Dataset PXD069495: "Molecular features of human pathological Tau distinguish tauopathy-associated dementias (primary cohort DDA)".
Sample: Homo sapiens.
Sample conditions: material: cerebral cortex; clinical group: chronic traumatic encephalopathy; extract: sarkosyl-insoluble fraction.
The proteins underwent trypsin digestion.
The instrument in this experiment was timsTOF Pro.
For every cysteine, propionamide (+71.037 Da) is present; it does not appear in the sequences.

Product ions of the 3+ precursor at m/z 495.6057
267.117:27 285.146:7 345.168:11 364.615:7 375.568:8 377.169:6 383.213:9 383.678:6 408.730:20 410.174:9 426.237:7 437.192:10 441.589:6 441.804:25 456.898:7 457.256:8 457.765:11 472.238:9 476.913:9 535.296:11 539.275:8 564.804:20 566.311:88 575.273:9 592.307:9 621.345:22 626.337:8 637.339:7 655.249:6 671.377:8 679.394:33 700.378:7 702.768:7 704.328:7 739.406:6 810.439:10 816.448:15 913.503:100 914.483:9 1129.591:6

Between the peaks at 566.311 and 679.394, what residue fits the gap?
gap=113.083; residue=leucine or isoleucine (L/I); residue mass=113.084

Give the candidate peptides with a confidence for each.
1. SGVLSQPHLPFFR (confidence 99%)

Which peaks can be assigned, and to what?
- y6++, 408.730
- b5-H2O, 426.237
- y7++, 457.256
- y9++, 564.804
- y4, 566.311
- y10++, 621.345
- y5, 679.394
- y6, 816.448
- y7, 913.503

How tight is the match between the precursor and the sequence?
Calculated m/z 495.6051 implies an error of +1.1 ppm.

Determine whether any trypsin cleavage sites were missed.
Missed cleavages: none.

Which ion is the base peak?
m/z 913.503 corresponds to y7, i.e. the last 7 residues (PHLPFFR), charge 1+.